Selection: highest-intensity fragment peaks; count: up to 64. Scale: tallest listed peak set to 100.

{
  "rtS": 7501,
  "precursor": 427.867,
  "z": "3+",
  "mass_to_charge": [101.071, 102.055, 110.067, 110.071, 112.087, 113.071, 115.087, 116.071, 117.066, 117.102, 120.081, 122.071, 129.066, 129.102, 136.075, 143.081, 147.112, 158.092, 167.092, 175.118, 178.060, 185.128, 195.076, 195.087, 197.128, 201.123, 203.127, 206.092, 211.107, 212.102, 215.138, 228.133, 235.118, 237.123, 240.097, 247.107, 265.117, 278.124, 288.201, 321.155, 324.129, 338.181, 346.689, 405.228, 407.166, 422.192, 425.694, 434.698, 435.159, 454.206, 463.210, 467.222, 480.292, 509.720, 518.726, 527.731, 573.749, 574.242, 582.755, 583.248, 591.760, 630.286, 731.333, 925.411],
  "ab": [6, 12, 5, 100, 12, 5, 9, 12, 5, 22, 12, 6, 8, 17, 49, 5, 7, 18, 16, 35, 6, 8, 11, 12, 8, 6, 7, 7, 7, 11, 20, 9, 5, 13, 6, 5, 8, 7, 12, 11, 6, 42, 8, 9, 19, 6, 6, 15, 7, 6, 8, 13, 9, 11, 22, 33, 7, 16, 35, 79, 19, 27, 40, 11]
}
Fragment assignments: 175.118 y1, 338.181 y2, 467.222 y3, 630.286 y4, 731.333 y5, 434.698 y6^2+, 925.411 y7, 463.210 y7^2+, 527.731 y8^2+, 591.760 y9^2+, 228.133 b2, 158.092 y1-NH3, 321.155 y2-NH3, 425.694 y6-H2O^2+, 454.206 y7-H2O^2+, 518.726 y8-H2O^2+, 582.755 y9-H2O^2+, 583.248 y9-NH3^2+, 211.107 b2-NH3, 422.192 parent-NH3^3+, 167.092 int GH-CO, 195.087 int GH, 237.123 int TY-CO, 247.107 int TY-H2O, 265.117 int TY, 324.129 int EGH, 101.071 imm. Q, 102.055 imm. E, 110.071 imm. H, 112.087 imm. R-NH3, 136.075 imm. Y
Best match: VQEGHTYEYR 0.99
Modifications: none | Elemental formula: C56H80N16O19 | Calculated mass: 1280.5786 Da | Intensity explained: 68% | Bond coverage: 9 of 9 | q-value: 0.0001 | Protein: non-specific serine/threonine protein kinase (bma-unc-22, A0A0K0JSP5) | Residues: 4014-4023 | Protein's organism: Brugia malayi | Residues the ladder does not order: none

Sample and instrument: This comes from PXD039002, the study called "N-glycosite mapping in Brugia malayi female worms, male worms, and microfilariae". Sample organism: Brugia malayi. Recorded for this sample: material: whole worms; time: adult male; treatment: PNGase F deglycosylation in 18O water; extract: total tryptic peptides (no enrichment). The digest was prepared with trypsin. The peptides were measured on Q Exactive.